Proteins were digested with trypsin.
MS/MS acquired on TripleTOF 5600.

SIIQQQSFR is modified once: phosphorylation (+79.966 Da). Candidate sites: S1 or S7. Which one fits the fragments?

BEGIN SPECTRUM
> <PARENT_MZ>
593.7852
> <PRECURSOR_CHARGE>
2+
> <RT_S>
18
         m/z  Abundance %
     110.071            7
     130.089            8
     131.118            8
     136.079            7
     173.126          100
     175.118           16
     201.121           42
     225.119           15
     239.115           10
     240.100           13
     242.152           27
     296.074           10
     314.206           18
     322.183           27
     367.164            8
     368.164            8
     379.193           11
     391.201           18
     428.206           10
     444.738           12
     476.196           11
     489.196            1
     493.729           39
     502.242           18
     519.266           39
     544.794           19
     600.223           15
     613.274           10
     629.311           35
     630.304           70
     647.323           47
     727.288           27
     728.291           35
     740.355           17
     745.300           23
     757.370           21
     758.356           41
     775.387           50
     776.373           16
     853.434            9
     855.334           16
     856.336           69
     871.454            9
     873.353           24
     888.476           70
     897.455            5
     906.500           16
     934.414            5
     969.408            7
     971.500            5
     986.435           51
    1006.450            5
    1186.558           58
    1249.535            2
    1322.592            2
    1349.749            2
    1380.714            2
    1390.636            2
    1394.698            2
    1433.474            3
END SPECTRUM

S7, not S1, is consistent with b2 at 201.121, y7²⁺ at 493.729 and y7 at 986.435. Modification site S7, peptide SIIQQQS[+79.9663]FR.

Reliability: 99%
Matched peaks: 173.126 = a2; 175.118 = y1; 201.121 = b2; 314.206 = b3; 322.183 = y2; 391.201 = y3-H3PO4; 444.738 = y7-H3PO4²⁺; 493.729 = y7²⁺; 519.266 = y4-H3PO4; 544.794 = parent-H3PO4²⁺; 600.223 = y4-NH3; 647.323 = y5-H3PO4; 727.288 = y5-H2O; 745.300 = y5; 775.387 = y6-H3PO4; 855.334 = y6-H2O; 856.336 = y6-NH3; 873.353 = y6; 888.476 = y7-H3PO4; 969.408 = y7-NH3; 986.435 = y7; 1186.558 = parent